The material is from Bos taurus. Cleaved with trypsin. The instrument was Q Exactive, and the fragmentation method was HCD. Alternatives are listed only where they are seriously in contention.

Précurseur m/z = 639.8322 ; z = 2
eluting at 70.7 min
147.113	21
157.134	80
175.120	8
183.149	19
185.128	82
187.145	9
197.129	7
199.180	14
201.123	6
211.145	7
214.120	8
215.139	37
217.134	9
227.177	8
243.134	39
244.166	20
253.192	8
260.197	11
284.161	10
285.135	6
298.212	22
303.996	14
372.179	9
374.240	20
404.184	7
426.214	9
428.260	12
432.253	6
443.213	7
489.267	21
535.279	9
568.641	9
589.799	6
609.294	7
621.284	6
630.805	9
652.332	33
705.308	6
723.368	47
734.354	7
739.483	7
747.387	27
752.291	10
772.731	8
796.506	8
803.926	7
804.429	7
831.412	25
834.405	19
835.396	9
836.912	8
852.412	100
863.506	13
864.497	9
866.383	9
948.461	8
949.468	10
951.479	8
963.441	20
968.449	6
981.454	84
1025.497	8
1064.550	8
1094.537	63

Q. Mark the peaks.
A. {"147.113": "y1", "157.134": "a2", "185.128": "b2", "199.180": "internal-LL-CO", "215.139": "internal-LE-CO", "227.177": "internal-LL", "243.134": "internal-LE", "260.197": "y2", "298.212": "b3", "372.179": "internal-LEE", "374.240": "y3", "443.213": "internal-LEEA", "489.267": "y4", "652.332": "y5", "723.368": "y6", "834.405": "y7-H2O", "852.412": "y7", "963.441": "y8-H2O", "981.454": "y8", "1094.537": "y9"}

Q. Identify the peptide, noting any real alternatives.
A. ALLEEAYDNLK
Estimated confidence: 0.99
Not ruled out: none in contention

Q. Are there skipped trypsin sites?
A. No missed cleavages.

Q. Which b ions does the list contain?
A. b2 and b3.

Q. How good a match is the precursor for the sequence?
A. The error is -0.4 ppm, given a calculated m/z of 639.8324.

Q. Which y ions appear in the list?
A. y1, y2, y3, y4, y5, y6, y7, y8 and y9.